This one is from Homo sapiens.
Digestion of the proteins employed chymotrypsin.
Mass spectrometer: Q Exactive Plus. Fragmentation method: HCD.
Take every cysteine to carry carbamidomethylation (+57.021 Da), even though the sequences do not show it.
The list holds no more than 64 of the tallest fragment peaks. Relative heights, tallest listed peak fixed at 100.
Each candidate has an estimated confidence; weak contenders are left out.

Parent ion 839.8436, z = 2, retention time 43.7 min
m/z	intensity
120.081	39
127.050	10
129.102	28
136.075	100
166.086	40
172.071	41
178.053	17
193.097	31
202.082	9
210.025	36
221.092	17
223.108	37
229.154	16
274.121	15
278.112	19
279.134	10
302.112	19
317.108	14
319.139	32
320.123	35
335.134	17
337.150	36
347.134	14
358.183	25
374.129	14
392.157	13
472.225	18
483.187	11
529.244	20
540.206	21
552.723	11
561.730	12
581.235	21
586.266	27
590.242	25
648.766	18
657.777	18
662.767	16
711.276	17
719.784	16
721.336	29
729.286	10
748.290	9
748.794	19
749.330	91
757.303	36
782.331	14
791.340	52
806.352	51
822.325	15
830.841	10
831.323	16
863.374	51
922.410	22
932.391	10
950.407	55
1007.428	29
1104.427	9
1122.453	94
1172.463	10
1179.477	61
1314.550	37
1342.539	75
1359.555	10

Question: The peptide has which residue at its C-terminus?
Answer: F = phenylalanine.

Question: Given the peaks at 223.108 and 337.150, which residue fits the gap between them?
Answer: With a residue mass of 114.043, asparagine (N) matches the gap of 114.042.

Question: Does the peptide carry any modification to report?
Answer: No modifications to list.

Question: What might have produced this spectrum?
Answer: {"GGSRGGGGYGGSGDGYNGF": "99%"}

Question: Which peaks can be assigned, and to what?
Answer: 166.086 is y1, 223.108 is y2, 337.150 is y3, 729.286 is y7, 202.082 is b3, 358.183 is b4, 472.225 is b6, 529.244 is b7, 586.266 is b8, 749.330 is b9, 806.352 is b10, 863.374 is b11, 950.407 is b12, 1007.428 is b13, 1122.453 is b14, 561.730 is b14(2+), 1179.477 is b15, 590.242 is b15(2+), 1342.539 is b16, 757.303 is b18(2+), 319.139 is y3-18, 320.123 is y3-17, 483.187 is y4-17, 540.206 is y5-17, 711.276 is y7-18, 932.391 is b12-18, 552.723 is b14-18(2+), 581.235 is b15-18(2+), 662.767 is b16-18(2+), 719.784 is b17-18(2+), 748.794 is b18-17(2+), 721.336 is a9, 922.410 is a12, 1314.550 is a16, 830.841 is precursor-18(2+), 831.323 is precursor-17(2+), 172.071 is int. NG, 193.097 is int. GY-28, 221.092 is int. GY, 278.112 is int. YN, 317.108 is int. GSGD, 335.134 is int. GYN, 392.157 is int. GYNG, 120.081 is F immonium, 136.075 is Y immonium

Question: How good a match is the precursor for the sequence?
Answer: Calculation gives m/z 839.8457, hence an error of -2.5 ppm.

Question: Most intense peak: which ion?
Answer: m/z 136.075 is assigned as Y immonium, that is, the immonium ion of tyrosine.